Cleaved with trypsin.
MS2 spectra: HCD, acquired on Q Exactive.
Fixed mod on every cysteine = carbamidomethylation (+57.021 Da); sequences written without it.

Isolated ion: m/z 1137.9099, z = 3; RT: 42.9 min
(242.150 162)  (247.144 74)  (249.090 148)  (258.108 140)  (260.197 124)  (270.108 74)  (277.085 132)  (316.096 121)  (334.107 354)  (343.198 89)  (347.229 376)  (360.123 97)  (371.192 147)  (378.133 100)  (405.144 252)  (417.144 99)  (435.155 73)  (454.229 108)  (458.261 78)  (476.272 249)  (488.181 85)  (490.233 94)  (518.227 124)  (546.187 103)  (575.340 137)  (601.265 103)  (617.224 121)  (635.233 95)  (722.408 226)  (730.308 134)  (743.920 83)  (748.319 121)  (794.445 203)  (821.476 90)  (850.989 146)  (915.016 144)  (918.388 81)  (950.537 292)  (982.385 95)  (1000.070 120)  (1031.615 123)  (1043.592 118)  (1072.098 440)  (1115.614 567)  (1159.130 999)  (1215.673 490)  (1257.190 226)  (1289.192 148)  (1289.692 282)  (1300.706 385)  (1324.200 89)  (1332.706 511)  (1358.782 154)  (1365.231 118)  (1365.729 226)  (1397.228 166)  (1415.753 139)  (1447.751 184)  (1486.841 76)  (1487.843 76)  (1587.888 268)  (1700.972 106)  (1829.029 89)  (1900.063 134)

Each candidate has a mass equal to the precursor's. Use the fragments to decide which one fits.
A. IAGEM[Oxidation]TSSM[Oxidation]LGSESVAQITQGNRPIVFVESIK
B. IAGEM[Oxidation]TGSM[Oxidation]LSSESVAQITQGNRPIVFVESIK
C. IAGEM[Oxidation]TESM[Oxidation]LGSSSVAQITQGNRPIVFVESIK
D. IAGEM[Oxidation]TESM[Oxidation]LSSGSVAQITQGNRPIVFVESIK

D
Ion matches (b and y): 25 for A, 25 for B, 31 for C and 33 for D.

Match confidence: 99%
Annotation:
| m/z | ion |
|---|---|
| 260.197 | y2 |
| 347.229 | y3 |
| 476.272 | y4 |
| 575.340 | y5 |
| 722.408 | y6 |
| 821.476 | y7 |
| 1031.615 | y9 |
| 1358.782 | y12 |
| 1486.841 | y13 |
| 743.920 | y13^2+ |
| 1587.888 | y14 |
| 794.445 | y14^2+ |
| 1700.972 | y15 |
| 850.989 | y15^2+ |
| 1829.029 | y16 |
| 915.016 | y16^2+ |
| 1900.063 | y17 |
| 950.537 | y17^2+ |
| 1000.070 | y18^2+ |
| 1043.592 | y19^2+ |
| 1072.098 | y20^2+ |
| 1115.614 | y21^2+ |
| 1159.130 | y22^2+ |
| 1215.673 | y23^2+ |
| 1289.192 | y24^2+ |
| 1332.706 | y25^2+ |
| 1397.228 | y26^2+ |
| 1447.751 | y27^2+ |
| 242.150 | b3 |
| 371.192 | b4 |
| 518.227 | b5 |
| 748.319 | b7 |
| 982.385 | b9 |
| 458.261 | y4-H2O |
| 1257.190 | y24-CH4SO^2+ |
| 1300.706 | y25-CH4SO^2+ |
| 1324.200 | y25-NH3^2+ |
| 1365.231 | y26-CH4SO^2+ |
| 1415.753 | y27-CH4SO^2+ |
| 454.229 | b5-CH4SO |
| 601.265 | b6-H2O |
| 730.308 | b7-H2O |
| 918.388 | b9-CH4SO |
| 343.198 | a4 |
| 490.233 | a5 |
| 247.144 | int(VF) |
| 249.090 | int(M[Oxidation]T) |
| 258.108 | int(AGE) |
| 277.085 | int(EM[Oxidation]) |
| 316.096 | int(GEM[Oxidation]-H2O) |
| 334.107 | int(GEM[Oxidation]) |
| 360.123 | int(EM[Oxidation]T-H2O) |
| 378.133 | int(EM[Oxidation]T) |
| 405.144 | int(AGEM[Oxidation]) |
| 435.155 | int(GEM[Oxidation]T) |
| 1289.692 | y24^2+ 13C |
| 1365.729 | y26-CH4SO^2+ 13C |
| 1487.843 | y13 13C |